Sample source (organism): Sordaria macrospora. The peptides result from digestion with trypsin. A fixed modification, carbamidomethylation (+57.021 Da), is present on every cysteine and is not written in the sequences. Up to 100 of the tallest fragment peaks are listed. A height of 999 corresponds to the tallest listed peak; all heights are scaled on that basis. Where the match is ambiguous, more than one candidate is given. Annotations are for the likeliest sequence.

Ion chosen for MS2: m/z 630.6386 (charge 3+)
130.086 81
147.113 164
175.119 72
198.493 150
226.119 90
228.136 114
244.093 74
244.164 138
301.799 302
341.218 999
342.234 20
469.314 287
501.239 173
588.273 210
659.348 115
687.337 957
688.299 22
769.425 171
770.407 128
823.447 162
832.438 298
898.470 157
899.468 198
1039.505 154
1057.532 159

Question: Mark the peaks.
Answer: [(130.086, "y1-NH3"), (147.113, "y1"), (244.093, "EN internal"), (244.164, "y2"), (341.218, "y3"), (469.314, "y4"), (501.239, "b4"), (588.273, "b5"), (659.348, "a6"), (687.337, "b6"), (769.425, "y7"), (898.470, "y8"), (1039.505, "y10-NH3")]

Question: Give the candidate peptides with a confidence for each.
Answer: QRTDSVM[+15.9949]SAENADKPPK
Estimated probability: 0.99
Other contenders: none

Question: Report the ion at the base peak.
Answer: The peak at m/z 341.218 is the ion y3, which here means the last 3 residues (PPK), charge 1+.

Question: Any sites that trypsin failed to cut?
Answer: 1 found, after R2.

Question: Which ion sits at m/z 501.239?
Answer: For m/z 501.239, the assignment is b4: the first 4 residues (QRTD), charge 1+.

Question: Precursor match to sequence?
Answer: Calculated m/z 630.6389 implies an error of -0.5 ppm.